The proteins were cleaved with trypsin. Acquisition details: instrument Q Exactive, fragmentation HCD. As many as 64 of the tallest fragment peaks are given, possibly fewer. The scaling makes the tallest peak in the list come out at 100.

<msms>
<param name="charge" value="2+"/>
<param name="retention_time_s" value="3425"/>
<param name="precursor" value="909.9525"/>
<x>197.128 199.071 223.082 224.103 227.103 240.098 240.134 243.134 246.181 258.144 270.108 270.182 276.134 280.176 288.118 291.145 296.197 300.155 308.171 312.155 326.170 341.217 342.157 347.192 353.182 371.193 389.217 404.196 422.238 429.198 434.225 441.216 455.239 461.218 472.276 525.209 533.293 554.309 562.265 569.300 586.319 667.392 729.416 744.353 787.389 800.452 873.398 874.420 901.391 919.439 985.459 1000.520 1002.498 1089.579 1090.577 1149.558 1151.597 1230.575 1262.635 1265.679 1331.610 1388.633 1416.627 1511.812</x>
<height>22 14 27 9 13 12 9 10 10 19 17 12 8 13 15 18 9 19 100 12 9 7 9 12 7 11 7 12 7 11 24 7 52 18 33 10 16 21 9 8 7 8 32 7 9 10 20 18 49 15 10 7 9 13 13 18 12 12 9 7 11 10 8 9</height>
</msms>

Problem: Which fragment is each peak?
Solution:
472.276  y4
300.155  b3
1149.558  y10
874.420  y8
429.198  b4
985.459  y9-NH3
246.181  y2
1262.635  y11
787.389  y7
586.319  y5

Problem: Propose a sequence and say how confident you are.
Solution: ADLEQLFQSSNNPEVK (99%)

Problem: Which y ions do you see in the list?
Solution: y2, y4, y5, y7, y8, y10 and y11.

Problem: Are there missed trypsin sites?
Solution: Zero.

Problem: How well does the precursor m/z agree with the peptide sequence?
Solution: The calculated value is m/z 909.9471, and the resulting error is +6.0 ppm.